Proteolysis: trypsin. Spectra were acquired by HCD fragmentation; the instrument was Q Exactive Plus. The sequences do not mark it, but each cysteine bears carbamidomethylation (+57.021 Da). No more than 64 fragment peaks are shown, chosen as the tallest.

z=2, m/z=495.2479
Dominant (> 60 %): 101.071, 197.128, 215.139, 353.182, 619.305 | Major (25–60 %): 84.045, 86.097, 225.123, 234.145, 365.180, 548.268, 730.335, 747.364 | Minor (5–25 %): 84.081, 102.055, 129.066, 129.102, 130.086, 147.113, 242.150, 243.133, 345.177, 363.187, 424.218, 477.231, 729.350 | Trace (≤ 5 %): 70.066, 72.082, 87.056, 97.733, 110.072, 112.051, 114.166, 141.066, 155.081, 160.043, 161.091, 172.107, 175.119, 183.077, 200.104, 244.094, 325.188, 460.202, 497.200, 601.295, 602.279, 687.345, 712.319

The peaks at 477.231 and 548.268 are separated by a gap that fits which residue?
The interval measures 71.037 and matches alanine (A), residue mass 71.037.

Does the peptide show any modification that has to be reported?
No, none to report.

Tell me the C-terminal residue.
Lysine, symbol K.

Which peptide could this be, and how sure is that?
ELQAANESK (0.99)

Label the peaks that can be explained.
m/z 101.071: imm. Q
m/z 215.139: a2
m/z 619.305: y6
m/z 353.182: b3-H2O
m/z 548.268: y5
m/z 86.097: imm. L/I
m/z 234.145: y2
m/z 365.180: y7-H2O^2
m/z 84.045: imm. E-H2O
m/z 730.335: y7-NH3
m/z 225.123: b2-H2O
m/z 747.364: y7
m/z 477.231: y4
m/z 129.102: y1-H2O
m/z 84.081: imm. K-NH3
m/z 147.113: y1
m/z 242.150: int LQ
m/z 243.133: b2
m/z 102.055: a1
m/z 729.350: y7-H2O
m/z 424.218: b4-H2O
m/z 363.187: y3
m/z 345.177: y3-H2O
m/z 130.086: y1-NH3
m/z 244.094: int NE
m/z 460.202: y4-NH3
m/z 602.279: y6-NH3
m/z 601.295: y6-H2O
m/z 87.056: imm. N
m/z 200.104: int QA
m/z 172.107: int QA-CO

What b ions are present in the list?
b2.

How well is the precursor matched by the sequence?
Theory gives m/z 495.2485; the error is then -1.3 ppm.

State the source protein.
Switch-associated protein 70 (SWAP70, Q9UH65), residues 343 to 351.

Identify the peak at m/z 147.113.
m/z 147.113 is assigned as y1, that is, the last residue (K), charge 1+.